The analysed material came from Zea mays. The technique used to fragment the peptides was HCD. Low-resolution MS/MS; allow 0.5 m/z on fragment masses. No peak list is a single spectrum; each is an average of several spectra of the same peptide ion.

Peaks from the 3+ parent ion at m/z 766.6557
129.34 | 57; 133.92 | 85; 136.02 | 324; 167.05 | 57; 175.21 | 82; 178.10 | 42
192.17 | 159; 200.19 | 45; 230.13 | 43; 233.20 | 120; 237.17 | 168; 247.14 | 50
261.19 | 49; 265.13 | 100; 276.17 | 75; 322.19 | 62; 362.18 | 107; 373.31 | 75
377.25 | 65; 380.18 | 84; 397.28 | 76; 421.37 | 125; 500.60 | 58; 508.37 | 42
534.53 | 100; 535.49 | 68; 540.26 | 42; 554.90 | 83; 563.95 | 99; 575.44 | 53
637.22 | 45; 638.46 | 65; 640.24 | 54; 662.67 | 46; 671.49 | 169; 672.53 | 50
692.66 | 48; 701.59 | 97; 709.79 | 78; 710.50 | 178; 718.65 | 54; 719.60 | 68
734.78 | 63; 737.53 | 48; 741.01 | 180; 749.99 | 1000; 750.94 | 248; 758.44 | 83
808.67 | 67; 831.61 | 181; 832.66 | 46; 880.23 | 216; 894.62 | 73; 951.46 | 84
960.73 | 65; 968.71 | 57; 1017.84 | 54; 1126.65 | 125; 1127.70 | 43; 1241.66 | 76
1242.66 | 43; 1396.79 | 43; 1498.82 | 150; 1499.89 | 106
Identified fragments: 175.21: y1, 322.19: y2, 421.37: y3, 534.53: y4, 671.49: y5, 808.67: y6, 968.71: y7, 1126.65: y9, 563.95: y9++, 1241.66: y10, 701.59: y11++, 1498.82: y12, 749.99: y12++, 500.60: y12+++, 831.61: y13++, 880.23: y14++, 1017.84: y16++, 265.13: b2, 380.18: b3, 540.26: b4, 637.22: b5, 741.01: y12-H2O++, 247.14: b2-H2O, 362.18: b3-H2O, 237.17: a2, 554.90: y13+++ or y9-H2O++, 136.02: Y immonium, 672.53: y5 iso1, 1127.70: y9 iso1, 1242.66: y10 iso1, 1499.89: y12 iso1
Candidate: YTDC(cam)PYPC(cam)DGTC(cam)HHLVFR - 0.99
Theoretical neutral mass: 2296.9452 Da
Share of listed intensity explained: 63%